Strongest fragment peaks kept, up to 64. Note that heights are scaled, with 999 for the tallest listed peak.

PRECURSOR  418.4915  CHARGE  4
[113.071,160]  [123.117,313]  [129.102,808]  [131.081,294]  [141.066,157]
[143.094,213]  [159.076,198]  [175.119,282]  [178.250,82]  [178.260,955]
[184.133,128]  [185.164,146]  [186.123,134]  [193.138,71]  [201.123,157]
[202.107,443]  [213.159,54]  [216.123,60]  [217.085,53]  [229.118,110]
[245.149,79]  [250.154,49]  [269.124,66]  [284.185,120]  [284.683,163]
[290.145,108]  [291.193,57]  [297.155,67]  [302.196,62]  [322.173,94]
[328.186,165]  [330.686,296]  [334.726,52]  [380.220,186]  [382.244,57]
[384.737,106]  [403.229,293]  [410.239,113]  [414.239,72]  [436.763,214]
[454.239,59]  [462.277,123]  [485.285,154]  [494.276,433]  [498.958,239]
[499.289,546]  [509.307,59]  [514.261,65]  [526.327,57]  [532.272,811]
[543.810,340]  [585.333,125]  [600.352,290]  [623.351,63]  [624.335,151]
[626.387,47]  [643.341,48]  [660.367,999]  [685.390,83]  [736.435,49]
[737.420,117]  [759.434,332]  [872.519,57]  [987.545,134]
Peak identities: y1 at 175.119, y2 at 290.145, y3 at 403.229, y4 at 532.272, y5 at 660.367, y5^2 at 330.686, y6 at 759.434, y6^2 at 380.220, y7 at 872.519, y7^2 at 436.763, y8 at 987.545, y8^2 at 494.276, y9^2 at 543.810, y10^2 at 600.352, y12^3 at 462.277, b2 at 159.076, b6 at 585.333, y4-18 at 514.261, y5-17 at 643.341, y5-17^2 at 322.173, b2-18 at 141.066, b3-18 at 269.124, b5-18 at 454.239, a2 at 131.081, internal IV-28 at 185.164, internal GK at 186.123, internal DL-28 at 201.123, internal IV at 213.159, internal DL at 229.118, internal IVD at 328.186
Possible identities:
* GTQGKIVDLVKELDR [firm]
Cleavages seen: 12 of 14
Protein: Alpha-1-antitrypsin (SERPINA1, P01009)
Location: 188-202
Measured neutral mass: 1669.937 Da

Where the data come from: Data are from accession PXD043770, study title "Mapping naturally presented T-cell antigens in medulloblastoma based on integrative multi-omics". Sample from Homo sapiens. Take into account that no protease digestion was applied to these peptides. MS2 spectra: HCD, acquired on Orbitrap Fusion Lumos.